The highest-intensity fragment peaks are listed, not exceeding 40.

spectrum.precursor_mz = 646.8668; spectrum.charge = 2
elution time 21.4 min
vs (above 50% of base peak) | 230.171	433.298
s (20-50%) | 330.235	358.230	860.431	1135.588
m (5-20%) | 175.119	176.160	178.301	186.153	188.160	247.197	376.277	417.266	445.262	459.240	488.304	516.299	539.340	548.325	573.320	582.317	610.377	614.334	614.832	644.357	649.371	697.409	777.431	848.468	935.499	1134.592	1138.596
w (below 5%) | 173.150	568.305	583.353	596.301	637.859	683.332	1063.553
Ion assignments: {"y(1)": 376.277, "y(2)": 433.298, "y(3)": 548.325, "y(4)": 649.371, "y(6)": 777.431, "y(7)": 848.468, "y(8)": 935.499, "b(1)": 358.230, "b(2)": 445.262, "b(3)": 516.299, "b(4)": 573.320, "b(5)": 644.357, "b(7)": 860.431, "a(1)": 330.235, "a(2)": 417.266, "a(3)": 488.304, "prec-H2O++": 637.859, "whole tag": 230.171}
Proposed sequence: [TMT6plex]-QSAGATN[Deamidated]GK[TMT6plex] [almost certain, 99%]
PTMs: a TMT 6/10/11-plex tag on the N-terminus, deamidation on N7 and a TMT 6/10/11-plex tag on K9
Molecular formula: C48[13C]8H95N13[15N]2O19
Precursor error: +4.1 ppm
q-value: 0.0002
Observed mass: 1291.719 Da

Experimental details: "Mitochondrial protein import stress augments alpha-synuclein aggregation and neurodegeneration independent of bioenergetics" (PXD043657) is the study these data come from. Sample from Mus musculus. Conditions of this sample: material: spinal cord, Triton X-100 insoluble fraction; extract: 0.5% Triton X-100 insoluble fraction. Cleaved with trypsin. Run on Orbitrap Fusion Lumos.